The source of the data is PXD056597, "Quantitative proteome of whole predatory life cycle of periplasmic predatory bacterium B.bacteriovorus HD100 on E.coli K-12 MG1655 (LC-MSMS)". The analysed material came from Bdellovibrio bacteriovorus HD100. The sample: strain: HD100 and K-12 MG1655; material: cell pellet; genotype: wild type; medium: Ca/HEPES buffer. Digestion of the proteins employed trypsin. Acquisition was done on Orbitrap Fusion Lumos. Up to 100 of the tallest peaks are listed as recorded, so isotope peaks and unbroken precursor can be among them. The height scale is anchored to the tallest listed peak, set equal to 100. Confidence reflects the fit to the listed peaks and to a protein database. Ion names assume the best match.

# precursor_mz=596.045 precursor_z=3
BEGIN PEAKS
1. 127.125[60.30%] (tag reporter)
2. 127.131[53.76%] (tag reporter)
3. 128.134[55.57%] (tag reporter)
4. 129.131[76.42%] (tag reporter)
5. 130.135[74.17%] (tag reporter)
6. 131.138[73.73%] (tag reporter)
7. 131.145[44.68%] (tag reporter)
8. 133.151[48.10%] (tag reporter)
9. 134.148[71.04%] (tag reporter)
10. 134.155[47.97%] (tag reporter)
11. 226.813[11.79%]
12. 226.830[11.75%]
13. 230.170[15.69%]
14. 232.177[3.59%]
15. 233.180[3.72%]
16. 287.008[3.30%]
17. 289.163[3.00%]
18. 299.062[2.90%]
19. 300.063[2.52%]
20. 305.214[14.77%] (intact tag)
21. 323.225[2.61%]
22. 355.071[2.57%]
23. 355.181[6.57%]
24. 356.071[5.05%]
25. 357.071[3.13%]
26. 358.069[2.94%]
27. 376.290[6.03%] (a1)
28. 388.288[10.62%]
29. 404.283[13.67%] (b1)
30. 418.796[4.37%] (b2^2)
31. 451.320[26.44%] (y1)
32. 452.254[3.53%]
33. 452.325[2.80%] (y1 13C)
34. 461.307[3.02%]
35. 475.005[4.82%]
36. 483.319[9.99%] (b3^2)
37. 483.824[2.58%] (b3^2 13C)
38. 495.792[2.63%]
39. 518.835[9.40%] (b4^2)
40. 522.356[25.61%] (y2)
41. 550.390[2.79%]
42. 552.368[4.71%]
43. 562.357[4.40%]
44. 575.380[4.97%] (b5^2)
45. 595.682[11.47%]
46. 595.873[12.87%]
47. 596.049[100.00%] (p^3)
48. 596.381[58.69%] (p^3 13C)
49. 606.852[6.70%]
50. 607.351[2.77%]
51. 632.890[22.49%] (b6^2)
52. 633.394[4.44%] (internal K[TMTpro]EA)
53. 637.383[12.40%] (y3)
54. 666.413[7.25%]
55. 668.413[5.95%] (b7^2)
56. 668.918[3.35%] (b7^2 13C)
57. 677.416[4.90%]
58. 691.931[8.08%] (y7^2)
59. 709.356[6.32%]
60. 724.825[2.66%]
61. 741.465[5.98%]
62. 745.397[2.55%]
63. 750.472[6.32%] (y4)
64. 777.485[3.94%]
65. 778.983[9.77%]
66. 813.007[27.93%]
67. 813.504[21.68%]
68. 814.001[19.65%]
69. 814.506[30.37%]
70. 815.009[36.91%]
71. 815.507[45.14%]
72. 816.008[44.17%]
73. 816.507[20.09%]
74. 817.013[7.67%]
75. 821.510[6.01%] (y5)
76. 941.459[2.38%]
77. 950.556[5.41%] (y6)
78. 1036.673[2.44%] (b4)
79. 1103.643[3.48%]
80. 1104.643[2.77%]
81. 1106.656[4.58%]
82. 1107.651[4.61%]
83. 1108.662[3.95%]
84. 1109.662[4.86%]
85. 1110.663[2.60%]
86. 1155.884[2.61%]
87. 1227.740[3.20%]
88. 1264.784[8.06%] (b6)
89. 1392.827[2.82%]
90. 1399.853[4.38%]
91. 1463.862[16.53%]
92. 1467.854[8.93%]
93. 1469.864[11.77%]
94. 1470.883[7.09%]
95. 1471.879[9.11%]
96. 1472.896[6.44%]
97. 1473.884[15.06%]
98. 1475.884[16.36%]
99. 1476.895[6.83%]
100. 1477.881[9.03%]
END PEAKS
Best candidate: [TMTpro]-VK[TMTpro]EALDAK[TMTpro] (prob. 0.99)
Modifications: a TMTpro tag on the N-terminus, a TMTpro tag on K2 and a TMTpro tag on K8; Explained intensity: 62%; Cleavages seen: 7 of 7; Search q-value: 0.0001; Protein's organism: Bdellovibrio bacteriovorus; Order not fixed by the main ion series: none